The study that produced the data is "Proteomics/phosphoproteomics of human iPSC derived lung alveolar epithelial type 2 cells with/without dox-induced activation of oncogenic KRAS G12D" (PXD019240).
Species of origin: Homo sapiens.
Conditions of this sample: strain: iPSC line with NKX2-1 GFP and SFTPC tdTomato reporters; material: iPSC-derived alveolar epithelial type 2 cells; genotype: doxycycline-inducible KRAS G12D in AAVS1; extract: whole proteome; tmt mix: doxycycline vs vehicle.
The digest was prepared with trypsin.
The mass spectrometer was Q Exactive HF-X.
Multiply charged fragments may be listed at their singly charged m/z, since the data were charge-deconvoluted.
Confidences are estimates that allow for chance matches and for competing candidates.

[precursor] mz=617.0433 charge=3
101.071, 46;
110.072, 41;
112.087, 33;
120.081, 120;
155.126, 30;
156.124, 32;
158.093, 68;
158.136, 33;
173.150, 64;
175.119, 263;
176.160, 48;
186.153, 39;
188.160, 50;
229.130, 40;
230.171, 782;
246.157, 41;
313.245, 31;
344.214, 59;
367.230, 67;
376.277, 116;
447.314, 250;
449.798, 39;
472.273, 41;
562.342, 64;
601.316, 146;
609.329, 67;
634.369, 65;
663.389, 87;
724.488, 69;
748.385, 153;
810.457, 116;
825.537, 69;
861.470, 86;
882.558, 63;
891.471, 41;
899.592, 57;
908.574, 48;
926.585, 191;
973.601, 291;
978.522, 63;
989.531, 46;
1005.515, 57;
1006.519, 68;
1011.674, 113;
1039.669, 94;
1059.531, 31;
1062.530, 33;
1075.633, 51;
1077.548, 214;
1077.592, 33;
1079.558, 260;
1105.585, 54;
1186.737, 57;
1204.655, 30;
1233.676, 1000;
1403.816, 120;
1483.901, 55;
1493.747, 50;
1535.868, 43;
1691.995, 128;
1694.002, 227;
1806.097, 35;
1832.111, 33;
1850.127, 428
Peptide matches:
1. (+229.16)-HK(+229.16)TTIFTDAK(+229.16), very high
Mods: a TMT 6/10/11-plex tag on the N-terminus, a TMT 6/10/11-plex tag on K2 and a TMT 6/10/11-plex tag on K10
Molecular formula: C76[13C]12H144N17[15N]3O22
Precursor mass error: +0.2 ppm
Share of listed intensity explained: 31%
Bonds covered: 9 of 9
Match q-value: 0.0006
Protein: Elongin-B (ELOB, Q15370)
Taxon: Homo sapiens
Measured neutral mass: 1848.108 Da
Interpreted peaks: y(1) +K(+229.16) = 376.277; y(2) +A = 447.314; y(3) +D = 562.342; y(4) +T = 663.389; y(5) +F = 810.457; b(1) +(+229.16)-H = 367.230; b(2) +K(+229.16) = 724.488; b(3) +T = 825.537; b(4) +T = 926.585; b(5) +I = 1039.669; b(6) +F = 1186.737; b(4)-H2O = 908.574; a(5) = 1011.674; Imm-H = 110.072; Imm-F = 120.081; tag ion = 230.171